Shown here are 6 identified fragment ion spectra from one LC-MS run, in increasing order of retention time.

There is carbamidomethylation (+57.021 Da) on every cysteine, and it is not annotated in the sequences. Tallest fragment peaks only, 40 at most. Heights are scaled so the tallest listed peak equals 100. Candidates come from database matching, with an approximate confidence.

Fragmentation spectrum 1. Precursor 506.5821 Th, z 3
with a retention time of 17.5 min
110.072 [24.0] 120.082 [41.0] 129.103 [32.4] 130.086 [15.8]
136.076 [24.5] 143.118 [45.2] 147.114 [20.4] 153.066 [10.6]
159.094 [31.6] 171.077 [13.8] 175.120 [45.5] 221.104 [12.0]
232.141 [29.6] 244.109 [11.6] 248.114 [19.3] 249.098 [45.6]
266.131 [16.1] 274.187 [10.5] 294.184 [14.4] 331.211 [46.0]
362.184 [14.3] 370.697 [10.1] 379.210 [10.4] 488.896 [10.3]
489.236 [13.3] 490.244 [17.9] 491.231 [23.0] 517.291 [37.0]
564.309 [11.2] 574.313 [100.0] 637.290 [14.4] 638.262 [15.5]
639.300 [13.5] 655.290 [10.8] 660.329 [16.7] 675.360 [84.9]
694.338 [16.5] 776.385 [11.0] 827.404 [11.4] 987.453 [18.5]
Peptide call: QHIEM(ox)STTGWVGR (prob. 99%)
Ion assignments:
  175.12 y1
  232.14 y2
  331.21 y3
  517.29 y4
  574.31 y5
  675.36 y6
  379.21 b3
  655.29 b5
  248.11 b2-H2O
  249.10 b2-NH3
  362.18 b3-NH3
  490.24 b4-H2O
  491.23 b4-NH3
  638.26 b5-NH3
  244.11 int(GW)
  110.07 imm H
  159.09 imm W

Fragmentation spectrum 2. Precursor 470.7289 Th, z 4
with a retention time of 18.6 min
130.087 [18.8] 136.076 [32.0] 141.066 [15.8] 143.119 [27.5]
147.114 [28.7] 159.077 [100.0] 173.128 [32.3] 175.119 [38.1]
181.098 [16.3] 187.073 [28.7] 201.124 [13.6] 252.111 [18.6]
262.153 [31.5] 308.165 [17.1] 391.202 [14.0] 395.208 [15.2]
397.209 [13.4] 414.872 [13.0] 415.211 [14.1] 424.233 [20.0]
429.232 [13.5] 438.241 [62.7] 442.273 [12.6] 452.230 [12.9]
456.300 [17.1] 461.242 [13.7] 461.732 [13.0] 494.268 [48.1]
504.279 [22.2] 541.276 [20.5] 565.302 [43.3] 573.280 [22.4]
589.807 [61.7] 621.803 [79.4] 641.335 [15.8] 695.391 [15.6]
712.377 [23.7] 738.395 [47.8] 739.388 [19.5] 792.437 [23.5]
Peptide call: DASLNHPPYM(ox)PHLESR (prob. 99%)
Ion assignments:
  175.12 y1
  262.15 y2
  504.28 y4
  641.34 y5
  738.40 y6
  573.28 y9^2
  621.80 y10^2
  414.87 y10^3
  187.07 b2
  541.28 y9-CH4SO^2
  589.81 y10-CH4SO^2
  159.08 a2
  452.23 int(SLNH)
  136.08 imm Y
  415.21 y10^3+i

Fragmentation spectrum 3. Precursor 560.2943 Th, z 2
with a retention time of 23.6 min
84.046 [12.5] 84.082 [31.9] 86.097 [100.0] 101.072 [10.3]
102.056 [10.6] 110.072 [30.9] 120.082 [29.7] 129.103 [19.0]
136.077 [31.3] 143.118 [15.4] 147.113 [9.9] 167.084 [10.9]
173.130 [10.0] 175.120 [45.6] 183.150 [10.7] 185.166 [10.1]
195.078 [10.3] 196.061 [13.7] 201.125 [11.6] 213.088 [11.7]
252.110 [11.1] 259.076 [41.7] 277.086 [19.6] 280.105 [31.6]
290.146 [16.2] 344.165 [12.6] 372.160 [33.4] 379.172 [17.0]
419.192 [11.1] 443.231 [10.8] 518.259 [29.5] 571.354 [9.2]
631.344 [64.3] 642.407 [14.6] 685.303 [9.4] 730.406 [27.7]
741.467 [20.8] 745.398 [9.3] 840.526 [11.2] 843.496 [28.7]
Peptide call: EM(ox)LVIVEDR (prob. 99%)
Ion assignments:
  175.12 y1
  290.15 y2
  419.19 y3
  518.26 y4
  631.34 y5
  730.41 y6
  843.50 y7
  277.09 b2
  213.09 b2-CH4SO
  259.08 b2-H2O
  372.16 b3-H2O
  102.06 a1
  84.05 imm E-H2O
  86.10 imm L/I

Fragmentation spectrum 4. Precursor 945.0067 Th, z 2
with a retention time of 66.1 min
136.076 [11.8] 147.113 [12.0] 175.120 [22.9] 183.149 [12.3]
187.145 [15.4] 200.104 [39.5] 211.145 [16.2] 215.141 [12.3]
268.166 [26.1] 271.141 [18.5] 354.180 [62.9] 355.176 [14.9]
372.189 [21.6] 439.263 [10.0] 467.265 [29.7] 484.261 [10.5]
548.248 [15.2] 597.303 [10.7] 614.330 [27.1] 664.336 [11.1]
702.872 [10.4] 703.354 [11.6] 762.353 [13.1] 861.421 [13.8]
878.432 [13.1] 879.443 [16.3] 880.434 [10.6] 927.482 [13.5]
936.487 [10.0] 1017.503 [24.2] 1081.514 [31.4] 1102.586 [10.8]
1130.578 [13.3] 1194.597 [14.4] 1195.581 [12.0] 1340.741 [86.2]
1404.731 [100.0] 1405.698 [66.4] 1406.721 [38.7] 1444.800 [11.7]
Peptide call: AQATIPLLGYVVDEM(ox)PR (prob. 99%)
Ion assignments:
  175.12 y1
  548.25 y4
  762.35 y6
  861.42 y7
  1081.51 y9
  1194.60 y10
  1404.73 y12
  702.87 y12^2
  200.10 b2
  271.14 b3
  372.19 b4
  1017.50 y9-CH4SO
  354.18 b4-H2O
  467.27 b5-H2O
  936.49 precursor-NH3^2
  183.15 int(IP-CO)
  187.15 int(TI-CO)
  211.15 int(IP)
  215.14 int(TI)
  136.08 imm Y

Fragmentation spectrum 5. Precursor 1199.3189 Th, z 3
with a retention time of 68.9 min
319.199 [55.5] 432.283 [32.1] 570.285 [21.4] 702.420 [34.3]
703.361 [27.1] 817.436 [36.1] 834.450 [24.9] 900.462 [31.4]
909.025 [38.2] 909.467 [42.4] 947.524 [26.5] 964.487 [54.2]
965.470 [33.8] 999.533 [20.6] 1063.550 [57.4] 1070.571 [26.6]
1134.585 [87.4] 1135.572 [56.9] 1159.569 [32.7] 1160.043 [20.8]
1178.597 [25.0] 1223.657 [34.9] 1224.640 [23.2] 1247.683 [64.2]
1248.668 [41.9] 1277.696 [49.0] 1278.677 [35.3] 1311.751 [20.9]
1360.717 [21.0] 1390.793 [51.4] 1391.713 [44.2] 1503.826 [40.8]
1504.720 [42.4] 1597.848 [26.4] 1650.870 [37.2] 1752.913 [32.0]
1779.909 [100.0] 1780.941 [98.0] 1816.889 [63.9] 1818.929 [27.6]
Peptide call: GITSVVPSHQATVLLFEPSNGTLLAVM(ox)DGNVITAK (prob. 90%)
Ion assignments:
  319.20 y3
  432.28 y4
  702.42 y7
  817.44 y8
  964.49 y9
  1063.55 y10
  1134.59 y11
  1247.68 y12
  1178.60 b12
  1277.70 b13
  1390.79 b14
  1503.83 b15
  900.46 y18-NH3^2

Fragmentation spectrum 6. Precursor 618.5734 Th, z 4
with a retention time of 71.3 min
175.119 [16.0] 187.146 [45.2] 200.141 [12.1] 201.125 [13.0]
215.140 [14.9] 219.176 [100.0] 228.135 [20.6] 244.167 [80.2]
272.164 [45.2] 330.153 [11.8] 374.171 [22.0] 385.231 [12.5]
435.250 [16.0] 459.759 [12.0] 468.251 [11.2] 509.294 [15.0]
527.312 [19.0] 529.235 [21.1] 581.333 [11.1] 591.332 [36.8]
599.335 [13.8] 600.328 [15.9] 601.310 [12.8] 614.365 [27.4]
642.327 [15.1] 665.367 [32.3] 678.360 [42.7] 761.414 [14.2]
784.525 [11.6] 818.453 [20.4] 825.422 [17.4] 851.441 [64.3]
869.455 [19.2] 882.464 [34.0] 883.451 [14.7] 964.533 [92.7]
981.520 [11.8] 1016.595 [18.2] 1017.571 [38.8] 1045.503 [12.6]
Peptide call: TIDIGVVTAEEALNYGFSGVM(ox)LR (prob. 90%)
Ion assignments:
  175.12 y1
  591.33 y5
  678.36 y6
  825.42 y7
  882.46 y8
  1045.50 y9
  215.14 b2
  599.34 b6
  614.37 y6-CH4SO
  818.45 y8-CH4SO
  581.33 b6-H2O
  981.52 b10-H2O
  187.15 a2

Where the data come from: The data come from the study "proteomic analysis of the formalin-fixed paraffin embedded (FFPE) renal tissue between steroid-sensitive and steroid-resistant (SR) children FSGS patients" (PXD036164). The sample analysed here came from Homo sapiens. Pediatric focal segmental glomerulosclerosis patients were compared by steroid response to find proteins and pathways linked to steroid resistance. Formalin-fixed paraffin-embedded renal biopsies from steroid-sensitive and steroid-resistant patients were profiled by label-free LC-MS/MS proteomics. The sample: material: kidney biopsy, formalin-fixed paraffin-embedded; clinical group: focal segmental glomerulosclerosis (children). enzyme=trypsin. Data were collected with HCD fragmentation on Q Exactive HF.